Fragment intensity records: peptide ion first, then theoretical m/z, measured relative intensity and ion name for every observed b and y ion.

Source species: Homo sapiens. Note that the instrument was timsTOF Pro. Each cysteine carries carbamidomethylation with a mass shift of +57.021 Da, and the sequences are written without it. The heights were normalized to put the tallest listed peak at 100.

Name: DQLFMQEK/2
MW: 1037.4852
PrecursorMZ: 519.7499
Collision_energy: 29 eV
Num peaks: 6
357.177 100 b3
404.214 69 y3
504.245 73 b4
535.254 40 y4
682.323 83 y5
795.407 54 y6

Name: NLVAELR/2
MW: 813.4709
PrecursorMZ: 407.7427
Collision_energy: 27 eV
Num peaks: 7
228.134 35 b2
288.203 36 y2
327.203 21 b3
417.246 35 y3
488.283 51 y4
587.351 100 y5
700.435 10 y6

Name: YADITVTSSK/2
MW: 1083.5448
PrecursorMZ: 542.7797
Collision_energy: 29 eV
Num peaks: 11
234.145 51 y2
321.177 50 y3
350.135 54 b3
422.225 28 y4
463.219 69 b4
521.293 35 y5
622.341 68 y6
735.425 54 y7
850.452 100 y8
851.415 35 b8
921.489 44 y9

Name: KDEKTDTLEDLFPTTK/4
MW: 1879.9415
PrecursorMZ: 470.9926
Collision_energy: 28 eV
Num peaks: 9
248.160 59 y2
349.208 45 y3
409.698 96 b7(2+)
446.261 51 y4
466.240 85 b8(2+)
588.275 100 b10(2+)
593.329 56 y5
718.351 55 b12(2+)
931.473 35 b8

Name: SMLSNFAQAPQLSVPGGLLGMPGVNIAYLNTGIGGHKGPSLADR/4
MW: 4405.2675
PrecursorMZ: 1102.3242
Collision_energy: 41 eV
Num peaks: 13
519.278 32 y10(2+)
632.841 100 y13(2+)
680.307 51 b6
715.373 39 y7
751.344 45 b7
950.440 12 b9
1037.549 38 y10
1154.114 58 y23(2+)
1248.145 19 y25(2+)
1264.676 15 y13
1375.667 28 b13
1389.740 45 y28(2+)
1685.832 27 b17

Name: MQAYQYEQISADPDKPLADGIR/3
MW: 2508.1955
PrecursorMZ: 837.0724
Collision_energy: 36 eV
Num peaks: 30
260.106 92 b2
331.143 56 b3
345.224 100 y3
371.216 45 y7(2+)
494.207 45 b4
531.289 39 y5
541.304 64 y10(2+)
598.817 50 y11(2+)
622.265 39 b5
644.373 33 y6
677.852 42 y13(2+)
734.394 44 y14(2+)
741.425 95 y7
785.329 13 b6
798.423 46 y15(2+)
862.944 42 y16(2+)
869.520 67 y8
914.371 37 b7
944.476 59 y17(2+)
1008.505 49 y18(2+)
1042.430 14 b8
1081.600 33 y10
1090.037 60 y19(2+)
1125.556 60 y20(2+)
1155.514 20 b9
1196.627 26 y11
1267.664 33 y12
1354.696 23 y13
1428.610 5 b12
1467.780 21 y14

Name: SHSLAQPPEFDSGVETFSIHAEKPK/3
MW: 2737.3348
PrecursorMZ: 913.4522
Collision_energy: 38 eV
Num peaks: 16
312.130 44 b3
355.203 54 y6(2+)
496.251 54 b5
528.795 100 y9(2+)
572.340 32 y5
624.310 68 b6
709.399 57 y6
822.483 40 y7
896.449 47 y16(2+)
909.515 25 y8
915.421 68 b17(2+)
1009.497 56 y18(2+)
1056.584 38 y9
1058.023 38 y19(2+)
1257.629 33 y23(2+)
1286.674 67 y11

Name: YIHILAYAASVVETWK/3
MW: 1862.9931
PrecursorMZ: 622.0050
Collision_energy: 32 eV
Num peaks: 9
381.213 84 y6(2+)
434.240 55 y3
662.351 74 y5
761.419 29 y6
766.411 77 b14(2+)
874.482 52 b7
919.488 24 y8
945.519 100 b8
1103.588 63 b10

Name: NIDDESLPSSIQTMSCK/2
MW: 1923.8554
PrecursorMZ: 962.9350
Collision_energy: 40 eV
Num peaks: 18
307.143 50 y2
343.161 72 b3
394.175 43 y3
458.188 42 b4
525.216 34 y4
587.231 45 b5
626.264 100 y5
674.263 36 b6
754.322 36 y6
787.347 34 b7
884.400 31 b8
954.438 54 y8
1041.470 64 y9
1058.464 22 b10
1138.523 68 y10
1171.548 35 b11
1251.607 36 y11
1338.639 29 y12

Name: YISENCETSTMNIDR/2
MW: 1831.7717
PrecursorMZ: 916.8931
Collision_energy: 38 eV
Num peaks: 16
277.155 100 b2
290.146 80 y2
364.187 51 b3
403.230 82 y3
493.229 62 b4
517.273 84 y4
607.272 96 b5
648.313 56 y5
749.361 62 y6
767.303 49 b6
836.393 63 y7
896.345 94 b7
937.441 47 y8
1066.483 45 y9
1226.514 40 y10
1340.557 33 y11

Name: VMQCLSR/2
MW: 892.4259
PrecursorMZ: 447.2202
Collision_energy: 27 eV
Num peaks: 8
231.116 11 b2
262.151 19 y2
359.175 23 b3
375.235 38 y3
519.205 10 b4
535.266 30 y4
663.324 100 y5
794.365 38 y6